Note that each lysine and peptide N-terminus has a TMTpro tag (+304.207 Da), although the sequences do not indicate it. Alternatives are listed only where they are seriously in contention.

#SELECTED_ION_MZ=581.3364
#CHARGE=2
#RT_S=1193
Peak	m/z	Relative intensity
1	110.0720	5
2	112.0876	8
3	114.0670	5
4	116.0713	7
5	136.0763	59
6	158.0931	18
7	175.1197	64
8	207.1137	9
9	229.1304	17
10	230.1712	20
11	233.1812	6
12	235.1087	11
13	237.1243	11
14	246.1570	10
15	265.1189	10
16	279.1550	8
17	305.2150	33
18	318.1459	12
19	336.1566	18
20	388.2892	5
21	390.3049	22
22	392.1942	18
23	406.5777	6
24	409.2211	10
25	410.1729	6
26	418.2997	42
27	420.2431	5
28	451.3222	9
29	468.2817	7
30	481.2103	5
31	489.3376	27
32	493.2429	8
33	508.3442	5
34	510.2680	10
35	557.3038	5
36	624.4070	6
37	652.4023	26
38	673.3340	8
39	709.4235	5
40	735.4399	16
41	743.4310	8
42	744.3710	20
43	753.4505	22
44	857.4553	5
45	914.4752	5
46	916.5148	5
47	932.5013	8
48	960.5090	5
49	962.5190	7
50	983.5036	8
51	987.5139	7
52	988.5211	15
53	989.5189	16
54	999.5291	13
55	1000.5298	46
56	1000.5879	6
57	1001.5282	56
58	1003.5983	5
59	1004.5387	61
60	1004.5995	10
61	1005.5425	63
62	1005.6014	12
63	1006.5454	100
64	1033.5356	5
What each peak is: 112.0876 imm R-NH3; 136.0763 imm Y; 158.0931 y(1)-NH3; 175.1197 y(1); 229.1304 y(2)-NH3; 246.1570 y(2); 305.2150 cleaved tag; 318.1459 int(AYT-H2O); 336.1566 int(AYT); 390.3049 a(1); 392.1942 y(3)-NH3; 409.2211 y(3); 418.2997 b(1); 489.3376 b(2); 493.2429 y(4)-NH3; 510.2680 y(4); 624.4070 a(3); 652.4023 b(3); 673.3340 y(5); 735.4399 b(4)-H2O; 744.3710 y(6); 753.4505 b(4); 916.5148 b(5)
Top candidate: IAYTYAR
How sure: confident
Calculated mass: 1160.6514 Da | Mass error: +5.8 ppm | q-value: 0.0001 | Source protein: Lon protease homolog, mitochondrial (Lonp1, Q8CGK3) | Protein positions: 805-811 | Order taken from the database: none

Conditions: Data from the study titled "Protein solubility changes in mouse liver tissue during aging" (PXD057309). Source organism: Mus musculus. Experimental condition: run type: fraction series; material: liver; fraction: 48. The peptides result from digestion with trypsin. Mass spectrometer: Orbitrap Exploris 480. Fragmentation method: HCD.